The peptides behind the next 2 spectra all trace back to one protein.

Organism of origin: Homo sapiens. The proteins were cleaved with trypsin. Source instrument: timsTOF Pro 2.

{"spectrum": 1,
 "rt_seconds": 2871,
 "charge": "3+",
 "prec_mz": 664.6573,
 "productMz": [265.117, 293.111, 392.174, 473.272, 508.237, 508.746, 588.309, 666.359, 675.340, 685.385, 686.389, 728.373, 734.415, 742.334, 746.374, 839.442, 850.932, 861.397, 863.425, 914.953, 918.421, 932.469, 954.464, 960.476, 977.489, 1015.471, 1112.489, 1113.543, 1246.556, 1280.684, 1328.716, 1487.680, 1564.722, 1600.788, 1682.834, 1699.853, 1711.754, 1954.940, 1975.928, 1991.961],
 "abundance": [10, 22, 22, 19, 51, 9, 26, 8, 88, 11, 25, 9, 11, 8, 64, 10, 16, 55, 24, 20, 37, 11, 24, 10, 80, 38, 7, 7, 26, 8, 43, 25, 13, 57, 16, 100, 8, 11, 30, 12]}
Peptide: YEVLKTENPGDASDLQGR
Reliability: near certain
Close rivals: nothing close
Marked peaks:
| m/z | ion |
|---|---|
| 473.272 | y4 |
| 588.309 | y5 +D |
| 675.340 | y6 +S |
| 746.374 | y7 +A |
| 861.397 | y8 +D |
| 918.421 | y9 +G |
| 1015.471 | y10 +P |
| 508.237 | y10²⁺ |
| 1487.680 | y14 |
| 1600.788 | y15 +L |
| 1699.853 | y16 +V |
| 914.953 | y17²⁺ +E |
| 293.111 | b2 +YE |
| 392.174 | b3 +V |
| 734.415 | b6 +LKT |
| 977.489 | b8 +EN |
| 728.373 | y7-H2O |
| 1112.489 | y11-NH3 |
| 1682.834 | y16-NH3 |
| 960.476 | b8-NH3 |
| 1113.543 | b10-H2O |
| 265.117 | a2 |
| 1991.961 | parent |

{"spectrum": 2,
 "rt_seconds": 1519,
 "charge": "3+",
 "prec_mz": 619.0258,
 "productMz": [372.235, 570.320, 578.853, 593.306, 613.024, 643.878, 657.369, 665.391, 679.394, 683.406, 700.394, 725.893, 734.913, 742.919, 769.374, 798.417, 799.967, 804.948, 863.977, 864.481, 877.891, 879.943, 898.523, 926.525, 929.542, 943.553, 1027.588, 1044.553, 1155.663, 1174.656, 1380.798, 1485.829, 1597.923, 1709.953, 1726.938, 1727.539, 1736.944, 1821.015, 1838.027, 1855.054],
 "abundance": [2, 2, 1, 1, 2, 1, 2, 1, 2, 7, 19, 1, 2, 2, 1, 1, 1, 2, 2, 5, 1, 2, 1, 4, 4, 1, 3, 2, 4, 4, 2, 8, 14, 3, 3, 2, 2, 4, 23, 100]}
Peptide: KEIQALKDTKPQVQTK
Reliability: near certain
Close rivals: nothing close
Marked peaks:
| m/z | ion |
|---|---|
| 700.394 | y6 |
| 929.542 | y8 +TK |
| 1044.553 | y9 +D |
| 742.919 | y13²⁺ |
| 1597.923 | y14 +I |
| 1726.938 | y15 +E |
| 863.977 | y15²⁺ |
| 570.320 | b5 |
| 683.406 | b6 +L |
| 926.525 | b8 +KD |
| 1027.588 | b9 +T |
| 1155.663 | b10 +K |
| 1380.798 | b12 +PQ |
| 1709.953 | y15-NH3 |
| 665.391 | b6-H2O |
| 613.024 | parent-H2O³⁺ |
| 1855.054 | parent |

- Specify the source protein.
  Periplakin (PPL, O60437).